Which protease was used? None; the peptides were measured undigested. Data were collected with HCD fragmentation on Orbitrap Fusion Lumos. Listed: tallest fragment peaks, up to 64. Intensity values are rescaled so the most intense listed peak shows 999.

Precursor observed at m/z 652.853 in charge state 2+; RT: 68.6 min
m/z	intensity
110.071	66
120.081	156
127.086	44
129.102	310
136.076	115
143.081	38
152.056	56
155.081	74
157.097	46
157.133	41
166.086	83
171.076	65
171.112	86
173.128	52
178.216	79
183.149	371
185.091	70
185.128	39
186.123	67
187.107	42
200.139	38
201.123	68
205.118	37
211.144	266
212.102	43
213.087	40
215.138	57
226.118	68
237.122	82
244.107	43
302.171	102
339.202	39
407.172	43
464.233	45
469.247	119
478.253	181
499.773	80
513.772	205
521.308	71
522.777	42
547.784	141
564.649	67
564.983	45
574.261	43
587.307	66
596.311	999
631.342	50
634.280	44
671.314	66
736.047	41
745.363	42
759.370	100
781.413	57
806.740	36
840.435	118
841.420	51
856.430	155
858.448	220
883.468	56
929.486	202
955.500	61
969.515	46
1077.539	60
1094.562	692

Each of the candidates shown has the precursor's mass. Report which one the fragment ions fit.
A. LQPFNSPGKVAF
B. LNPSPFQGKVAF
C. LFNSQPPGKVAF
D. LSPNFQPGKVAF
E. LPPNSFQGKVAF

E, which is LPPNSFQGKVAF.

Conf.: 0.99
Annotation: 596.311 = y11(2+), 1094.562 = y10, 183.149 = a2, 211.144 = b2, 120.081 = imm. F, 547.784 = y10(2+), 171.112 = int(VA), 166.086 = y1, 237.122 = y2, 521.308 = y5, 186.123 = int(GK), 587.307 = y11-H2O(2+), 671.314 = int(PPNSFQ), 1077.539 = y10-NH3, 883.468 = y8, 841.420 = b8, 969.515 = b9, 212.102 = int(PN), 574.261 = int(PNSFQ)